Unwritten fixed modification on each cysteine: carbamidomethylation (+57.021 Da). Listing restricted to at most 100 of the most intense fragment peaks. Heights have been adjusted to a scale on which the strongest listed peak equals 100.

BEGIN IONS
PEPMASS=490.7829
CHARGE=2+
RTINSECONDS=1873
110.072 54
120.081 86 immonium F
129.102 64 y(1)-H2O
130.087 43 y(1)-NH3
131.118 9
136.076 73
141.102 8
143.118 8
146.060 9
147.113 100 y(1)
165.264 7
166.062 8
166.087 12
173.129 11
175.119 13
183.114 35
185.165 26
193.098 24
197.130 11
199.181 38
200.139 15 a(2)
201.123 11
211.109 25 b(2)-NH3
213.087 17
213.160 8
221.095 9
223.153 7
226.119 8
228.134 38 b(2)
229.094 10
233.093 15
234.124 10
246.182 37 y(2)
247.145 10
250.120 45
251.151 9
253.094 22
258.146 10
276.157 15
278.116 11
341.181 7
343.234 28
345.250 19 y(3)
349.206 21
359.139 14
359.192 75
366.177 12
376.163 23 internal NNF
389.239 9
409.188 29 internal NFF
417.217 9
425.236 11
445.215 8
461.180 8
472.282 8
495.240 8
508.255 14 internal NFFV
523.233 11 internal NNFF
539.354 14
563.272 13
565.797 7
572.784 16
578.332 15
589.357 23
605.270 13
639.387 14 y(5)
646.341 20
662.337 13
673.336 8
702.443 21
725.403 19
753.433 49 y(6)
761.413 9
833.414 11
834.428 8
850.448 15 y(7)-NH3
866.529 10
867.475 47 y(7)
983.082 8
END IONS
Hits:
  LNNFFVVK, firm
Molecular formula: C48H73N11O11; Theoretical neutral mass: 979.5491 Da; Error: +2.2 ppm; Backbone bonds with an ion: 6 of 7; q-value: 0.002; Observed mass: 979.551 Da; Stretches of unproven order: none
Apparently also in the isolation window: VLIHDFVSSLPDK [z=3] - 213.16 is b(2); 359.19 is y(3); 472.28 is y(4); 578.33 is b(5); 646.34 is y(6); 725.40 is b(6)

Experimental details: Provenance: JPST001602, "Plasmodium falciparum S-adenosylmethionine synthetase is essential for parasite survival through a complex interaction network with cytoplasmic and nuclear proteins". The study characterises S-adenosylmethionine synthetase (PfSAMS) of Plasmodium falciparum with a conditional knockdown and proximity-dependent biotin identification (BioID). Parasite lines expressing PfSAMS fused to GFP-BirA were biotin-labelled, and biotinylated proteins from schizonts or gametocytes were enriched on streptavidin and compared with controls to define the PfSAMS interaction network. Sample conditions: organism: Plasmodium falciparum; strain: NF54; extract: streptavidin pull-down of biotinylated proteins; method: nanoLC-MS/MS Orbitrap Exploris 480 DDA positive mode. The proteins underwent trypsin digestion. Ion dissociation was performed by HCD.